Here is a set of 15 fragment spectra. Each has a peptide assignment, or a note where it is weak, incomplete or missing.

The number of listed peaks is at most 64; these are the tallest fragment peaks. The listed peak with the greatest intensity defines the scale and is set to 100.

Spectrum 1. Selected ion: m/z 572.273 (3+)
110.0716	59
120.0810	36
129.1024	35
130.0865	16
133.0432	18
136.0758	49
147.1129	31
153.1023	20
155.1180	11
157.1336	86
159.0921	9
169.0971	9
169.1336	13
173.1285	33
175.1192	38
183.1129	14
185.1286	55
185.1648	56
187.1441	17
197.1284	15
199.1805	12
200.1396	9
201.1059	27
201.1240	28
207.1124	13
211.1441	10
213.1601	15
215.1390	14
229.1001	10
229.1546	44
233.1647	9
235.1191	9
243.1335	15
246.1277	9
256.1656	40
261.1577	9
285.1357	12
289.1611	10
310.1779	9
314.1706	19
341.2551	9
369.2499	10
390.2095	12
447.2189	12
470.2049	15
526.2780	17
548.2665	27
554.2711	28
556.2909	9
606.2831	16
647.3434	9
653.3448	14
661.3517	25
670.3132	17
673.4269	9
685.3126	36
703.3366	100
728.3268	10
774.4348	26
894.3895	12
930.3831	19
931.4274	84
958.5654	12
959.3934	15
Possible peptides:
  MPATFHVPMPSESQR (90%)
PTMs: none; Neutral mass: 1713.797 Da
Matched peaks: imm H 110.07, imm F 120.08, y1 175.12, a2 201.11, b2 229.10, y3 390.21, internal PATFH 554.27, y5 606.28, internal PATFHV 653.34, b6 685.31, y6 703.34, y8 931.43

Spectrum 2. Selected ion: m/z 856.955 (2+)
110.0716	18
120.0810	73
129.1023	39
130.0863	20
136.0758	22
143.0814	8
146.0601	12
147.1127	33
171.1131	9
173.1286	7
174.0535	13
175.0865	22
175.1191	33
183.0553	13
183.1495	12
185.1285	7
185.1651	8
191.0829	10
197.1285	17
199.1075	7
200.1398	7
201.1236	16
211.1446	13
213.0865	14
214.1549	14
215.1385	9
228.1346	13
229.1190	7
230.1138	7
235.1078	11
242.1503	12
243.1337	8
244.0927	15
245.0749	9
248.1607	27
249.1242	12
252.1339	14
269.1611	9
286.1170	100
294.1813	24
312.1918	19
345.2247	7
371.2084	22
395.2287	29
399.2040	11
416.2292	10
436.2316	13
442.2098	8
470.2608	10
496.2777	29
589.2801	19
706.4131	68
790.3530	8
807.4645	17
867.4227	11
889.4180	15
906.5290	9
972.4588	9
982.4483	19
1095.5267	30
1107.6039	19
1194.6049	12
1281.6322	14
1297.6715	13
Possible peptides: no confident match
Neutral mass: 1711.895 Da

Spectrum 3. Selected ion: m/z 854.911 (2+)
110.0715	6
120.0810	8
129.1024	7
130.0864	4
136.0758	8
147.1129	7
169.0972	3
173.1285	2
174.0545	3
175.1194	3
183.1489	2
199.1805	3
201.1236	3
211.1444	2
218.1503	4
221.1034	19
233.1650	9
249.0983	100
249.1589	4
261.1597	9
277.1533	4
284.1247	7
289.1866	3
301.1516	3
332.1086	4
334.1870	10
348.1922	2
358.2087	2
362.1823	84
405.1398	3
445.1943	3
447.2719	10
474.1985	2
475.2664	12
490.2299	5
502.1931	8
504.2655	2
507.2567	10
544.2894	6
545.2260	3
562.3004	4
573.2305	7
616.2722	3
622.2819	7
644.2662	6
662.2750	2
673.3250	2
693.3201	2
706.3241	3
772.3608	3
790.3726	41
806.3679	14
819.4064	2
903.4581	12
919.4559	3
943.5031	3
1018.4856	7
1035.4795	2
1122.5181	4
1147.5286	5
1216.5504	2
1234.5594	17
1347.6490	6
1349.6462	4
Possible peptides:
  DIWYLDHGFWGATK (40%)
  other (60%)
Neutral mass: 1707.807 Da
Matched peaks: imm H 110.07, imm F 120.08, y1-H2O 129.10, y1-NH3 130.09, imm Y 136.08, y1 147.11, a2 201.12, y4-H2O 358.21, y5-H2O 544.29, y5 562.30, b5-H2O 673.33, b6 806.37, y8 903.46, y9 1018.49, b9 1147.53

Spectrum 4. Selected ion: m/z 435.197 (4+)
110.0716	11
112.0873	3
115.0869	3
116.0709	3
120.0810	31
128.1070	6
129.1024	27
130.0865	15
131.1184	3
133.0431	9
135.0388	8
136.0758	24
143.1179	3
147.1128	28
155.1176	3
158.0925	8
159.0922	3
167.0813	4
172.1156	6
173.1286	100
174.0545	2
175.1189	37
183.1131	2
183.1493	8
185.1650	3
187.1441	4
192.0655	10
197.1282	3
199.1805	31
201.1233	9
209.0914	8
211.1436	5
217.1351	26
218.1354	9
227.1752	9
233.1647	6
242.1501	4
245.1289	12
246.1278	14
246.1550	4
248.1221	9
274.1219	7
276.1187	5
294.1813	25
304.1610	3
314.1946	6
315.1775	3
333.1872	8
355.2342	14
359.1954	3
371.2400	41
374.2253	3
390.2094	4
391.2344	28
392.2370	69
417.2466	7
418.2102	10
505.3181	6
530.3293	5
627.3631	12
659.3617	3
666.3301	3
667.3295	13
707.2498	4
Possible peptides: unidentified
Neutral mass: 1736.759 Da

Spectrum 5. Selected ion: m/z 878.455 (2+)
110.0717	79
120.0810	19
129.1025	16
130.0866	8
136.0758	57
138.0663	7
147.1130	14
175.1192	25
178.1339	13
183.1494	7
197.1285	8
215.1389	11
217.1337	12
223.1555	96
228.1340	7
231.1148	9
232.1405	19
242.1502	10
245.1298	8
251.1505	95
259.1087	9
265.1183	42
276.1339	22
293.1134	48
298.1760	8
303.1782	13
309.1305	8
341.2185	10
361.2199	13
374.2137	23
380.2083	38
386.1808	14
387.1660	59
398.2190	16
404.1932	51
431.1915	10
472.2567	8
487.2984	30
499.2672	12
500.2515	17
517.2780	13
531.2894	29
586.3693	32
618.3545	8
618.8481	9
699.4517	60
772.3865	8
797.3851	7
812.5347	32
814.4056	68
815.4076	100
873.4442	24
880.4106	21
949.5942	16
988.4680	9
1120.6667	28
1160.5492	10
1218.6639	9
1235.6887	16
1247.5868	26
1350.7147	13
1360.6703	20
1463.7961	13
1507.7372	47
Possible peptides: unassigned
Neutral mass: 1754.895 Da

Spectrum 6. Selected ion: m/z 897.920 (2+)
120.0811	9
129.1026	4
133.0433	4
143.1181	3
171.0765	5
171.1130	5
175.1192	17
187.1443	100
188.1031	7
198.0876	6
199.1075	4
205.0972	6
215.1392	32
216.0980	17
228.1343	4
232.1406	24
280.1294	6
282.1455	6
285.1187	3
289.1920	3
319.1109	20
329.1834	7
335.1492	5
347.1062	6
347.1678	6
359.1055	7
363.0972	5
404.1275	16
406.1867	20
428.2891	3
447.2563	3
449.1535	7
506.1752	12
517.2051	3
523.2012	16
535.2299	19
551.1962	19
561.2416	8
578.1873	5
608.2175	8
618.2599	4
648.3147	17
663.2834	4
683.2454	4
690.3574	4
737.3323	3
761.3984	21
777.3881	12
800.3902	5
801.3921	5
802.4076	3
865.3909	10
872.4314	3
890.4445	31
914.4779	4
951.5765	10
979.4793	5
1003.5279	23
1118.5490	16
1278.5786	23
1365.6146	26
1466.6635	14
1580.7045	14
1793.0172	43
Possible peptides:
  LTNTIEEEMELEESK (60%)
  other (40%)
Neutral mass: 1793.825 Da
Matched peaks: y1-H2O 129.10, a2 187.14, b2 215.14, b3 329.18, y10-NH3 2+ 618.26, y7 865.39, y11 1365.61, y12 1466.66, y13 1580.70

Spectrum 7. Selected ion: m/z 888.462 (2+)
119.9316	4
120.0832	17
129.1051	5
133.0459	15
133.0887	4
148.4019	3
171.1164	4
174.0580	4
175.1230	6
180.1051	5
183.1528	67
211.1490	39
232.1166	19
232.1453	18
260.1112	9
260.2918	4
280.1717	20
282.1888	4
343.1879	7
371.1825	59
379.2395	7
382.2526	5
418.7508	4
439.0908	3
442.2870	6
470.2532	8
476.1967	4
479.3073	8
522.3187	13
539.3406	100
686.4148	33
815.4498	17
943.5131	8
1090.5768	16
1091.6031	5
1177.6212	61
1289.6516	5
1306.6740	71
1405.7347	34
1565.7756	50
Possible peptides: none found
Neutral mass: 1774.909 Da

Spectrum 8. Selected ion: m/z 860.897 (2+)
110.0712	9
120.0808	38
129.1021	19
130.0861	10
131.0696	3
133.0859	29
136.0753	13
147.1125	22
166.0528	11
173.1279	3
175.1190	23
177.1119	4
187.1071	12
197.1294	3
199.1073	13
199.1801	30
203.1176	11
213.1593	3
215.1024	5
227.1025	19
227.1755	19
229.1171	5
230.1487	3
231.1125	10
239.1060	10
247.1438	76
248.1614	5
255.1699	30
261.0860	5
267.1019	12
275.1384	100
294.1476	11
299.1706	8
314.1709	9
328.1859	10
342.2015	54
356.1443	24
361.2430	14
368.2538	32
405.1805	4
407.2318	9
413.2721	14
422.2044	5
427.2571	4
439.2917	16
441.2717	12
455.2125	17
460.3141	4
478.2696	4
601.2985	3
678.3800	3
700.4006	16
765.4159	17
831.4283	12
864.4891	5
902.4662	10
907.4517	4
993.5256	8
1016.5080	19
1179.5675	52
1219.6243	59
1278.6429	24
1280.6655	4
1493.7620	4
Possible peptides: unknown
Neutral mass: 1719.779 Da

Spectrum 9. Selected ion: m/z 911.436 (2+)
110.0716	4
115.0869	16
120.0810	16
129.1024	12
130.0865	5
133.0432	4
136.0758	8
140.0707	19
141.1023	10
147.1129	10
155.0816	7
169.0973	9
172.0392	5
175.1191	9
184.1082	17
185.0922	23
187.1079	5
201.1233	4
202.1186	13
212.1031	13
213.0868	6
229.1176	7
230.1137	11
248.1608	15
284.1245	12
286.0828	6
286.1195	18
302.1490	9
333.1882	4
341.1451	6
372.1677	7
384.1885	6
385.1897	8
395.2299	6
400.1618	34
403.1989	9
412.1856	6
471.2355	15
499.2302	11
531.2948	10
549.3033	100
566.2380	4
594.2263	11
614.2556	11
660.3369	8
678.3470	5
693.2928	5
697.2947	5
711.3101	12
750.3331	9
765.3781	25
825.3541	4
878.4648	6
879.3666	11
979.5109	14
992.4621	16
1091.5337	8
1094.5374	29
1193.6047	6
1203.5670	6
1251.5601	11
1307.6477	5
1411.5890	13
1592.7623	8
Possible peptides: none found
Neutral mass: 1820.857 Da

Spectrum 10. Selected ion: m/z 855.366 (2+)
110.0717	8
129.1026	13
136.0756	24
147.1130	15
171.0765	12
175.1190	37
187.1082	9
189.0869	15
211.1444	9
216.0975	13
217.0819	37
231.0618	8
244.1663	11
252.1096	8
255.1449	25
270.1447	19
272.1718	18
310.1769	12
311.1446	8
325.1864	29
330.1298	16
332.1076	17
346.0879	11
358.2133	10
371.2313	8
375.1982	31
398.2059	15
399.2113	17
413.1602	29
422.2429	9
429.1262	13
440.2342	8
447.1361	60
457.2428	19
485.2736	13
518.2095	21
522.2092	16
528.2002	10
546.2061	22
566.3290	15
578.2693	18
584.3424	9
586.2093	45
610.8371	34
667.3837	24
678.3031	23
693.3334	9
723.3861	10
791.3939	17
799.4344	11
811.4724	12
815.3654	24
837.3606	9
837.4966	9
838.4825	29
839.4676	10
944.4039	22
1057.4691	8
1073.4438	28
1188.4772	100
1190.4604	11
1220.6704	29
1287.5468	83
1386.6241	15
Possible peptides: none found
Neutral mass: 1708.717 Da

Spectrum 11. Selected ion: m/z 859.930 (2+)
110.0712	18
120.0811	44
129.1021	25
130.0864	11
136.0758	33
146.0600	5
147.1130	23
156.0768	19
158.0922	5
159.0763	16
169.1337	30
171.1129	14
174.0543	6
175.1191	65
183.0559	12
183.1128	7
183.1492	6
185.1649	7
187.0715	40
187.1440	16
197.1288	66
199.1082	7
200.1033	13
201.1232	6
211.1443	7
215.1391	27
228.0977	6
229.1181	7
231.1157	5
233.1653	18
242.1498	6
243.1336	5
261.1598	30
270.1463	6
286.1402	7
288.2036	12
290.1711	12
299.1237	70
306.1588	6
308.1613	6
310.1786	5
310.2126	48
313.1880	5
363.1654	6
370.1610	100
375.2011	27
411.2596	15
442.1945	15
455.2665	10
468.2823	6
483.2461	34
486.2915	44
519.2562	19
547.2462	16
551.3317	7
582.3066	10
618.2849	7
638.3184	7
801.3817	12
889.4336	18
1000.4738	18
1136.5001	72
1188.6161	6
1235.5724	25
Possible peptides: no peptide assigned
Neutral mass: 1717.845 Da

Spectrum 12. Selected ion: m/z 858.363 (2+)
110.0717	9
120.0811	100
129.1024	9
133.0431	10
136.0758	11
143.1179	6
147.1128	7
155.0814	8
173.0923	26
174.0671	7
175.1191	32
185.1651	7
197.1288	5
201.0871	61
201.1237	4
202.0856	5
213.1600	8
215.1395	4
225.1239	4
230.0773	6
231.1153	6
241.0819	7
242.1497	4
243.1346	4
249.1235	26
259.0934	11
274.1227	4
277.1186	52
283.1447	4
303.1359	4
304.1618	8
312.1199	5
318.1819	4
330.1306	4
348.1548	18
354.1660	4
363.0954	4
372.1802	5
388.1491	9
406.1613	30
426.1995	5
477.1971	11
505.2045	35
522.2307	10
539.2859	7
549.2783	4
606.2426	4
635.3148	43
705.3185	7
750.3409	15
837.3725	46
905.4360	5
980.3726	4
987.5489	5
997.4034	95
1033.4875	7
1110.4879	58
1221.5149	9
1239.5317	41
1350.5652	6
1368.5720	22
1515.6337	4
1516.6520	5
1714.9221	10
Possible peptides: none found
Neutral mass: 1714.711 Da

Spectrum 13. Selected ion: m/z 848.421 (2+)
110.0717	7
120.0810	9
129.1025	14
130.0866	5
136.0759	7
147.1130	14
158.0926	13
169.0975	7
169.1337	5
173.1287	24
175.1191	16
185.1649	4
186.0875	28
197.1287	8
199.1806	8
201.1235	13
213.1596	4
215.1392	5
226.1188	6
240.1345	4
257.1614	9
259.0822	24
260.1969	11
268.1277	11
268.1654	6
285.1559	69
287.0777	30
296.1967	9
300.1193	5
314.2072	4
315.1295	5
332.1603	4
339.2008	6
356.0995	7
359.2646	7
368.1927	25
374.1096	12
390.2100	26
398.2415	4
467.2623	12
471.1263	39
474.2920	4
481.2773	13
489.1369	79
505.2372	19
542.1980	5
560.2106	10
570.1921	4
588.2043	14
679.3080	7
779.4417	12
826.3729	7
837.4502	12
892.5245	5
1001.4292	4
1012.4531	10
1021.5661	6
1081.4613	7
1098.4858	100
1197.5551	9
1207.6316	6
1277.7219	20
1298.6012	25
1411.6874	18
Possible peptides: unidentified
Neutral mass: 1694.827 Da

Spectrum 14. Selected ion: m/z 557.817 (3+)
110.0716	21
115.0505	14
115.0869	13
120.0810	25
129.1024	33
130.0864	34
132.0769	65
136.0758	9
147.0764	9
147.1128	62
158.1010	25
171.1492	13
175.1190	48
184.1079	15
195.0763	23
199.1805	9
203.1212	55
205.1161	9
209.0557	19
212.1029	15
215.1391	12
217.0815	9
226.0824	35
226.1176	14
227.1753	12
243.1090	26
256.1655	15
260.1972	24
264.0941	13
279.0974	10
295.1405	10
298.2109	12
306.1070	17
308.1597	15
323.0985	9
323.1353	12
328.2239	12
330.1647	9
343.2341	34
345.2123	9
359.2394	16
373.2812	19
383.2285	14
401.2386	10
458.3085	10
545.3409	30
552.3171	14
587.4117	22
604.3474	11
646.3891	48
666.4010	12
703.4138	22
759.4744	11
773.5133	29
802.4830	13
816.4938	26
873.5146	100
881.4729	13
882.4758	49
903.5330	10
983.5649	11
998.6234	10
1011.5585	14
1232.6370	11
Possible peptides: none found
Neutral mass: 1670.429 Da

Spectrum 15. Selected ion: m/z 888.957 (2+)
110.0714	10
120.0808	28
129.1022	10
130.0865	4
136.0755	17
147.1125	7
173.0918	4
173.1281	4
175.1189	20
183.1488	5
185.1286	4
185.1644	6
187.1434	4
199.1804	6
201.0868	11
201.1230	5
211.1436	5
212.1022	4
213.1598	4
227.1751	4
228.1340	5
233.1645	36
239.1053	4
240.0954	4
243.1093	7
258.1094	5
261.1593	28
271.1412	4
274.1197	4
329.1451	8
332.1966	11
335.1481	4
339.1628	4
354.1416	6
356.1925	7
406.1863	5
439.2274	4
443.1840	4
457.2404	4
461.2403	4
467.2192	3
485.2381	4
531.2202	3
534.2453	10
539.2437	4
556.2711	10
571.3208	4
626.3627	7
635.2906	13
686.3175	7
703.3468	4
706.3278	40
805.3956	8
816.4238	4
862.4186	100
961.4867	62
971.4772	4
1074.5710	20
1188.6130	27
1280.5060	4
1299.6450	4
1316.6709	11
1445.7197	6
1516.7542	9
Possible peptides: no reliable match
Neutral mass: 1775.899 Da

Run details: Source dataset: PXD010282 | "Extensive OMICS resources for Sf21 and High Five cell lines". Organisms in this study: Spodoptera frugiperda and Trichoplusia ni. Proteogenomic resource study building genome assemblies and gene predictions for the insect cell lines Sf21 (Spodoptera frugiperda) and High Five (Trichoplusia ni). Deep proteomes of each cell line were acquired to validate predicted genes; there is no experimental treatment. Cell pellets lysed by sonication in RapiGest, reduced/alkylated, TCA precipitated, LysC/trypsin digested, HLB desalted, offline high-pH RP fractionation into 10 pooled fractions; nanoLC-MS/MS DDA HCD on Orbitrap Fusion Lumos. The sample was digested using trypsin. Where isotope peaks gave a fragment's charge, it was converted to its singly charged m/z.